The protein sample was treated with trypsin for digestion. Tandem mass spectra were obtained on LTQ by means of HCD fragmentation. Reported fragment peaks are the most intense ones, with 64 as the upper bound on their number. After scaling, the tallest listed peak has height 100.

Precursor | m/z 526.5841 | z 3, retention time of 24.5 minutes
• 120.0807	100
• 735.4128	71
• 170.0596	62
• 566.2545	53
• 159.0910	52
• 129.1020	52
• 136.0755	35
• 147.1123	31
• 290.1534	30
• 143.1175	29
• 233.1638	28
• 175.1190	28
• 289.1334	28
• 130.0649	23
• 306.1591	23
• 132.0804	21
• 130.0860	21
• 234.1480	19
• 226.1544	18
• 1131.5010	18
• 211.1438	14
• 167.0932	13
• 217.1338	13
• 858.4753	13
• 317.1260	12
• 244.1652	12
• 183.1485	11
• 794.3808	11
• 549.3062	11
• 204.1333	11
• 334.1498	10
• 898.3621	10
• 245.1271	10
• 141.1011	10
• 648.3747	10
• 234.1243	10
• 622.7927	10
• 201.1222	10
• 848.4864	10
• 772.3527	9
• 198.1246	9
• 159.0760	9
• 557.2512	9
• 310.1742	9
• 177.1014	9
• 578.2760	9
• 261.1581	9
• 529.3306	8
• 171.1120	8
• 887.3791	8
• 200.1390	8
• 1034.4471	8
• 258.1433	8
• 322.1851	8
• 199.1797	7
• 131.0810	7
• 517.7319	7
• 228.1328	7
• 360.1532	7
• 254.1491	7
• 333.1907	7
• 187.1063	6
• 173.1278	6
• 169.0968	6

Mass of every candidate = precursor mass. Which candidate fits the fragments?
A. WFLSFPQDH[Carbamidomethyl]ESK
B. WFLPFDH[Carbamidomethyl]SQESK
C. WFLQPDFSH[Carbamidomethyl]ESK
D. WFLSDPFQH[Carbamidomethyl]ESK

B, sequence WFLPFDH[Carbamidomethyl]SQESK.

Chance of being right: 0.85
Explained peaks:
F immonium	120.0807
y1-H2O	129.1020
y1-NH3	130.0860
y1	147.1123
W immonium	159.0910
y2	234.1480
a2	306.1591
b2	334.1498
PFD internal	360.1532
y8^2	517.7319
y9-H2O^2	557.2512
y9^2	566.2545
y5	578.2760
y10^2	622.7927
y6	772.3527
y7	887.3791
y8	1034.4471
y9	1131.5010